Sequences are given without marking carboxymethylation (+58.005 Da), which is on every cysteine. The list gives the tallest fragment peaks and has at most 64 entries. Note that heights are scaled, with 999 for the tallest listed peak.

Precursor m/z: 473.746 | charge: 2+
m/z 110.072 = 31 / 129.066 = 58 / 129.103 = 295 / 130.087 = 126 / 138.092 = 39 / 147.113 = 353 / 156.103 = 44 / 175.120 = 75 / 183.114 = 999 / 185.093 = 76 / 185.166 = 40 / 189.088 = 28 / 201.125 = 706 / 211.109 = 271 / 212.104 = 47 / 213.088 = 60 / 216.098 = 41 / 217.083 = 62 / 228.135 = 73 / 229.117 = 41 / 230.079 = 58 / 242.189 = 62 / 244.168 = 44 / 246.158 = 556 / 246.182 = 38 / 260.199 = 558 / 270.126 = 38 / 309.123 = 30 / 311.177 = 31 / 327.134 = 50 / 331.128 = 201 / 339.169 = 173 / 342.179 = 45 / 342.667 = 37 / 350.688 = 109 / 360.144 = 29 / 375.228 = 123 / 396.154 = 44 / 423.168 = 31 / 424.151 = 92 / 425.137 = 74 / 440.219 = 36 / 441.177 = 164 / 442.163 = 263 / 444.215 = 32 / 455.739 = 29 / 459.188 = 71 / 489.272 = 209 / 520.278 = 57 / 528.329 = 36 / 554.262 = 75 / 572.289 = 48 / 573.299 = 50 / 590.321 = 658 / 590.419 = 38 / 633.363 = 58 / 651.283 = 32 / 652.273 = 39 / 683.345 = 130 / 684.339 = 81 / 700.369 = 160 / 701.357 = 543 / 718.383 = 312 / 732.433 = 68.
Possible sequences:
1. EVQTNDLK (confidence 99%)
PTMs: none
Molecular formula: C39H67N11O16
Share of listed intensity explained: 59%
Bonds covered: 6 of 7
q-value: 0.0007
From protein: Small ribosomal subunit protein eS1 (RPS3A, P61247)
Position in protein: 175-182
Species: Homo sapiens
Identified fragments:
| m/z | ion |
|---|---|
| 201.125 | a(2) |
| 590.321 | y(5) |
| 260.199 | y(2) |
| 701.357 | y(6)-NH3 |
| 147.113 | y(1) |
| 718.383 | y(6) |
| 129.103 | y(1)-H2O |
| 211.109 | b(2)-H2O |
| 489.272 | y(4) |
| 331.128 | int(TND) |
| 339.169 | b(3)-H2O |
| 700.369 | y(6)-H2O |
| 130.087 | y(1)-NH3 |
| 375.228 | y(3) |
| 350.688 | y(6)-H2O 2+ |
| 554.262 | b(5)-H2O |
| 228.135 | int(VQ) |
| 459.188 | int(QTND) |
| 242.189 | y(2)-H2O |
| 230.079 | int(ND) |
| 573.299 | y(5)-NH3 |
| 229.117 | b(2) |
| 216.098 | int(TN) |
| 440.219 | b(4)-H2O |
| 444.215 | int(TNDL) |

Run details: Organism(s): Homo sapiens. Sample conditions: material: immortalized podocytes, streptavidin pulldown; treatment: BioID bait Rac1; genotype: nucleotide-free mutant. The protease used was trypsin. Acquisition instrument: Orbitrap Fusion.